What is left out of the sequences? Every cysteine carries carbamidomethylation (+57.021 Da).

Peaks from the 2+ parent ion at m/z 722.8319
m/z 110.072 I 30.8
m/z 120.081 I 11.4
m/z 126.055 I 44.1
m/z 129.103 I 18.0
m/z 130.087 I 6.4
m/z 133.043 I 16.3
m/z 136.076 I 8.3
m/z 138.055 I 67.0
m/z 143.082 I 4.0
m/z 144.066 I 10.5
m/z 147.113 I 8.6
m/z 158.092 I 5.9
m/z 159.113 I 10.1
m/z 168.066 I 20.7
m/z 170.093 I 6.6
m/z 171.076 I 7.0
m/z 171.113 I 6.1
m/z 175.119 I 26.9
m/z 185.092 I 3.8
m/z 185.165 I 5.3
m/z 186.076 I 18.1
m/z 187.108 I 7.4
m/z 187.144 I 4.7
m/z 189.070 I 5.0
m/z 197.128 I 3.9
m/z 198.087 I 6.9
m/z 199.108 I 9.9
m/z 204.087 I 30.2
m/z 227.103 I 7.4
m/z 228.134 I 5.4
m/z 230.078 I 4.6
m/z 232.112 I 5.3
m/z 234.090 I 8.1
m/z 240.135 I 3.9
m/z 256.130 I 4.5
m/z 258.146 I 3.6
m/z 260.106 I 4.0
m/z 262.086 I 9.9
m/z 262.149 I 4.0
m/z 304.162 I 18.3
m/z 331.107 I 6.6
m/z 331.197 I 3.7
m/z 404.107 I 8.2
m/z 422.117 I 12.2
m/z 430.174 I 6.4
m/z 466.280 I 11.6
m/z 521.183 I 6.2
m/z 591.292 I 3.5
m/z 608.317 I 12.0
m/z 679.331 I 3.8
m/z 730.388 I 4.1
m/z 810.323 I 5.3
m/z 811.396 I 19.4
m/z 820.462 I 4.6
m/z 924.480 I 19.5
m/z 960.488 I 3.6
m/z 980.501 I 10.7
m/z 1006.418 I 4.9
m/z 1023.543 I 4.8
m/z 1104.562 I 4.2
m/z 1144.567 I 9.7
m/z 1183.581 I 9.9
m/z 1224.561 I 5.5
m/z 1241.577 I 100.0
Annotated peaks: 175.12 y1 +R, 608.32 y6, 820.46 y8 +VI, 980.50 y9 +C, 262.09 b2 +CT, 422.12 b3 +C, 521.18 b4 +V, 158.09 y1-NH3, 591.29 y6-NH3, 404.11 b3-H2O, 133.04 a1, 234.09 a2, 138.06 HexNAc fragment, 144.07 HexNAc fragment, 168.07 HexNAc-2H2O, 186.08 HexNAc-H2O, 204.09 HexNAc, 1241.58 Y0, 171.11 int(IG), 232.11 int(CV-CO), 260.11 int(CV), 120.08 immonium F
Call: CTCVIGFTGAR with O-linked sugar of composition HexNAc1 (+203.079 Da); the site is not settled
Confidence: probable
Lower-ranked matches: none
Observed mass: 1443.649 Da

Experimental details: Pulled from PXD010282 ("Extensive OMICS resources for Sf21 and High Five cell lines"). Species listed for the study: Spodoptera frugiperda and Trichoplusia ni. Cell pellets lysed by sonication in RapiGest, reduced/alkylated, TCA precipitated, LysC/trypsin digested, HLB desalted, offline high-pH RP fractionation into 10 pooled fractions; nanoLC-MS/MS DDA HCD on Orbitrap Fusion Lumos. The sample: strain: Sf21; material: cells; extract: tryptic peptides, high pH reversed-phase prefractionated; method: MaxQuant Andromeda peak list, HCD FTMS. Digestion: trypsin. Fragment m/z values are singly charged equivalents where a charge could be assigned, and as recorded otherwise.